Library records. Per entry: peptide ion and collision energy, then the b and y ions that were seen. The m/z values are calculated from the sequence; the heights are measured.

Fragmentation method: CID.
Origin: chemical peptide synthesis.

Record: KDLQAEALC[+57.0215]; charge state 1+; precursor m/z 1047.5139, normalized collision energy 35
292.133 : 1 <y2>
357.213 : 4 <b3>
363.170 : 1 <y3>
485.272 : 4 <b4>
492.212 : 1 <y4>
556.309 : 6 <b5>
563.249 : 1 <y5>
685.352 : 18 <b6>
691.308 : 1 <y6>
756.389 : 28 <b7>
804.392 : 3 <y7>
869.473 : 100 <b8>
919.419 : 1 <y8>

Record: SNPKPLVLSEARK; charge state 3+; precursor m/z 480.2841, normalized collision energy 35
147.113 : 1 <y1>
187.629 : 1 <y3++>
202.082 : 12 <b2>
214.119 : 1 <b4++>
252.150 : 1 <y4++>
262.645 : 1 <b5++>
295.666 : 4 <y5++>
299.135 : 1 <b3>
303.214 : 1 <y2>
319.187 : 1 <b6++>
352.208 : 7 <y6++>
368.721 : 1 <b7++>
374.251 : 6 <y3>
401.743 : 2 <y7++>
425.263 : 2 <b8++>
427.230 : 1 <b4>
458.285 : 1 <y8++>
468.779 : 10 <b9++>
503.294 : 5 <y4>
506.811 : 15 <y9++>
524.283 : 1 <b5>
533.301 : 1 <b10++>
568.819 : 1 <b11++>
570.859 : 2 <y10++>
590.326 : 21 <y5>
619.385 : 100 <y11++>
637.367 : 3 <b6>
646.870 : 6 <b12++>
676.406 : 1 <y12++>
703.410 : 7 <y6>
736.435 : 11 <b7>
802.478 : 1 <y7>
849.519 : 2 <b8>
915.562 : 1 <y8>
936.551 : 1 <b9>
1012.615 : 3 <y9>
1065.594 : 1 <b10>

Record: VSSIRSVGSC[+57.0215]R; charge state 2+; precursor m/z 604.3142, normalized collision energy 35
175.119 : 7 <y1>
187.108 : 5 <b2>
272.166 : 12 <b5++>
274.140 : 4 <b3>
289.639 : 1 <y5++>
333.155 : 1 <y6++>
335.150 : 9 <y2>
365.216 : 1 <b7++>
387.224 : 8 <b4>
393.727 : 1 <b8++>
411.206 : 9 <y7++>
422.182 : 11 <y3>
437.243 : 3 <b9++>
467.748 : 18 <y8++>
479.203 : 64 <y4>
511.264 : 27 <y9++>
517.258 : 4 <b10++>
543.325 : 40 <b5>
554.780 : 10 <y10++>
578.271 : 38 <y5>
630.357 : 16 <b6>
665.304 : 100 <y6>
729.425 : 26 <b7>
786.447 : 20 <b8>
821.405 : 3 <y7>
873.479 : 20 <b9>
934.489 : 3 <y8>
1021.521 : 2 <y9>
1033.510 : 39 <b10>
1108.553 : 1 <y10>

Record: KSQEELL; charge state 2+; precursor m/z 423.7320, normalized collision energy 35
132.102 : 17 <y1>
216.134 : 1 <b2>
237.121 : 1 <b4++>
245.186 : 11 <y2>
301.643 : 1 <b5++>
344.193 : 10 <b3>
358.185 : 14 <b6++>
374.229 : 5 <y3>
473.235 : 5 <b4>
503.271 : 5 <y4>
602.278 : 23 <b5>
631.330 : 1 <y5>
715.362 : 100 <b6>
718.362 : 1 <y6>

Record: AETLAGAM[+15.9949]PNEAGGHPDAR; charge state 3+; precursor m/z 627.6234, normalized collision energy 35
201.087 : 2 <b2>
246.156 : 10 <y2>
298.151 : 1 <y5++>
302.135 : 6 <b3>
355.172 : 2 <y7++>
361.183 : 1 <y3>
390.691 : 2 <y8++>
415.219 : 5 <b4>
455.212 : 1 <y9++>
458.236 : 7 <y4>
486.256 : 17 <b5>
512.234 : 1 <y10++>
543.277 : 4 <b6>
560.760 : 72 <y11++>
595.295 : 2 <y5>
614.314 : 4 <b7>
634.278 : 4 <y12++>
652.316 : 1 <y6>
669.796 : 15 <y13++>
698.307 : 90 <y14++>
709.338 : 3 <y7>
712.317 : 1 <b15++>
733.826 : 100 <y15++>
761.350 : 9 <b8>
780.375 : 1 <y8>
790.368 : 18 <y16++>
818.357 : 10 <b17++>
840.892 : 26 <y17++>
858.403 : 1 <b9>
905.413 : 1 <y18++>
909.417 : 1 <y9>
972.445 : 1 <b10>
1023.460 : 1 <y10>
1101.488 : 1 <b11>
1120.513 : 1 <y11>
1286.568 : 1 <b14>

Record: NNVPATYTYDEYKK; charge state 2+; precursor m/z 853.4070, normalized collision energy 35
275.208 : 1 <y2>
328.162 : 23 <b3>
425.214 : 1 <b4>
438.271 : 1 <y3>
496.251 : 1 <b5>
555.261 : 1 <y8++>
567.314 : 4 <y4>
597.299 : 1 <b6>
605.785 : 1 <y9++>
682.341 : 3 <y5>
689.830 : 31 <y11++>
739.364 : 16 <y12++>
760.362 : 2 <b7>
780.354 : 1 <b13++>
796.386 : 2 <y13++>
845.404 : 25 <y6>
861.410 : 1 <b8>
946.452 : 6 <y7>
1024.473 : 1 <b9>
1109.515 : 6 <y8>
1139.500 : 2 <b10>
1210.563 : 5 <y9>
1268.543 : 1 <b11>
1281.600 : 2 <y10>
1378.652 : 100 <y11>
1431.606 : 1 <b12>
1477.721 : 2 <y12>
1559.701 : 1 <b13>
1591.764 : 1 <y13>

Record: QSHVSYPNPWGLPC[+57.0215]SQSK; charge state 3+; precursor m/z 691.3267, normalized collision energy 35
216.098 : 1 <b2>
225.121 : 1 <y4++>
234.145 : 1 <y2>
270.132 : 1 <b5++>
305.137 : 1 <y5++>
353.157 : 1 <b3>
353.663 : 15 <y6++>
362.203 : 1 <y3>
400.190 : 1 <b7++>
410.205 : 5 <y7++>
438.716 : 1 <y8++>
449.235 : 4 <y4>
452.225 : 3 <b4>
457.212 : 5 <b8++>
505.738 : 10 <b9++>
531.755 : 1 <y9++>
539.257 : 2 <b5>
580.282 : 89 <y10++>
598.778 : 43 <b10++>
609.266 : 4 <y5>
627.289 : 32 <b11++>
637.303 : 2 <y11++>
683.831 : 35 <b12++>
685.830 : 1 <y12++>
702.321 : 7 <b6>
706.319 : 100 <y6>
732.357 : 2 <b13++>
799.373 : 2 <b7>
810.877 : 4 <y14++>
812.372 : 5 <b14++>
819.403 : 11 <y7>
855.888 : 3 <b15++>
876.424 : 52 <y8>
913.416 : 37 <b8>
919.918 : 8 <b16++>
963.434 : 8 <b17++>
972.457 : 1 <y17++>
1010.469 : 1 <b9>
1062.504 : 4 <y9>
1159.556 : 7 <y10>
1196.548 : 1 <b10>
1253.570 : 2 <b11>
1273.599 : 1 <y11>
1366.654 : 5 <b12>

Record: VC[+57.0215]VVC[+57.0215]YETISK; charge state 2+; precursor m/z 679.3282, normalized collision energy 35
234.145 : 7 <y2>
260.106 : 37 <b2>
347.229 : 4 <y3>
359.175 : 43 <b3>
448.277 : 15 <y4>
450.710 : 1 <y7++>
458.243 : 15 <b4>
500.244 : 4 <y8++>
549.779 : 3 <y9++>
577.319 : 13 <y5>
618.274 : 7 <b5>
629.794 : 24 <y10++>
740.383 : 19 <y6>
781.337 : 7 <b6>
900.413 : 71 <y7>
910.380 : 9 <b7>
999.482 : 100 <y8>
1011.427 : 2 <b8>
1098.550 : 88 <y9>
1124.511 : 7 <b9>
1211.543 : 2 <b10>
1258.581 : 2 <y10>